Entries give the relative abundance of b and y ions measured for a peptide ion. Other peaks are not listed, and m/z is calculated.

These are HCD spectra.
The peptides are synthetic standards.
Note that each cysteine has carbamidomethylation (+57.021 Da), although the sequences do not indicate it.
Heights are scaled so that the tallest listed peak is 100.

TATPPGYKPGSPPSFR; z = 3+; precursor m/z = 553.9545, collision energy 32
(173.092, 35%) "b2"
(175.119, 3%) "y1"
(253.640, 1%) "y4(2+)"
(274.140, 9%) "b3"
(302.166, 12%) "y5(2+)"
(422.719, 6%) "y8(2+)"
(457.243, 4%) "b9(2+)"
(486.767, 5%) "y9(2+)"
(506.272, 10%) "y4"
(568.298, 1%) "y10(2+)"
(596.809, 8%) "y11(2+)"
(603.325, 15%) "y5"
(645.336, 95%) "y12(2+)"
(688.330, 1%) "b7"
(690.357, 2%) "y6"
(693.862, 100%) "y13(2+)"
(744.386, 10%) "y14(2+)"
(747.378, 6%) "y7"
(844.431, 59%) "y8"
(972.526, 4%) "y9"
(1135.589, 1%) "y10"
(1192.611, 2%) "y11"
(1289.664, 4%) "y12"

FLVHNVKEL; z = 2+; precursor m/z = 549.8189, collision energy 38
(132.102, 40%) "y1"
(261.160, 100%) "b2"
(306.169, 4%) "b5(2+)"
(360.228, 2%) "b3"
(370.208, 36%) "y6(2+)"
(389.239, 35%) "y3"
(419.743, 11%) "y7(2+)"
(419.750, 11%) "b7(2+)"
(476.285, 4%) "y8(2+)"
(484.272, 4%) "b8(2+)"
(488.308, 9%) "y4"
(497.287, 24%) "b4"
(602.351, 18%) "y5"
(611.330, 62%) "b5"
(710.398, 34%) "b6"
(739.410, 32%) "y6"
(838.478, 17%) "y7"
(838.493, 17%) "b7"
(951.562, 2%) "y8"

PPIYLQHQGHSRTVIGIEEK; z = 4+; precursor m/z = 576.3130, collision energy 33
(147.113, 94%) "y1"
(195.113, 8%) "b2"
(203.103, 8%) "y3(2+)"
(276.155, 72%) "y2"
(308.197, 10%) "b3"
(405.198, 26%) "y3"
(425.235, 10%) "b7(2+)"
(471.260, 10%) "b4"
(489.264, 26%) "b8(2+)"
(518.282, 14%) "y4"
(530.950, 31%) "y14(3+)"
(566.322, 9%) "y10(2+)"
(575.304, 36%) "y5"
(584.344, 10%) "b5"
(595.657, 33%) "b16(3+)"
(633.351, 10%) "b17(3+)"
(634.852, 11%) "y11(2+)"
(663.362, 91%) "y12(2+)"
(665.685, 86%) "y17(3+)"
(676.366, 14%) "b18(3+)"
(703.380, 31%) "y18(3+)"
(712.403, 43%) "b6"
(719.380, 24%) "b19(3+)"
(727.392, 65%) "y13(2+)"
(735.731, 100%) "y19(3+)"
(795.921, 79%) "y14(2+)"
(849.462, 15%) "b7"
(859.950, 26%) "y15(2+)"
(892.981, 69%) "b16(2+)"
(916.492, 34%) "y16(2+)"
(998.024, 68%) "y17(2+)"

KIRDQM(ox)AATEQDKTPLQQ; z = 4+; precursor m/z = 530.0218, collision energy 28
(147.076, 100%) "y1"
(275.135, 8%) "y2"
(394.708, 5%) "b6(2+)"
(430.226, 13%) "b7(2+)"
(465.745, 32%) "b8(2+)"
(485.272, 4%) "y4"
(511.256, 2%) "b13(3+)"
(513.314, 10%) "b4"
(516.269, 20%) "b9(2+)"
(544.939, 30%) "b14(3+)"
(577.289, 50%) "b15(3+)"
(580.790, 29%) "b10(2+)"
(586.320, 3%) "y5"
(594.299, 3%) "y10(2+)"
(614.984, 86%) "b16(3+)"
(644.819, 11%) "b11(2+)"
(657.670, 35%) "b17(3+)"
(702.333, 20%) "b12(2+)"
(714.414, 2%) "y6"
(766.380, 12%) "b13(2+)"
(816.904, 16%) "b14(2+)"
(829.441, 4%) "y7"
(859.445, 2%) "b7"
(921.973, 14%) "b16(2+)"
(930.483, 6%) "b8"
(1031.530, 2%) "b9"

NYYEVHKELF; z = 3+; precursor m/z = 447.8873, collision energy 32
(166.086, 100%) "y1"
(337.187, 25%) "y5(2+)"
(386.721, 27%) "y6(2+)"
(451.243, 15%) "y7(2+)"
(532.774, 32%) "y8(2+)"
(536.308, 25%) "y4"
(673.367, 26%) "y5"
(772.435, 13%) "y6"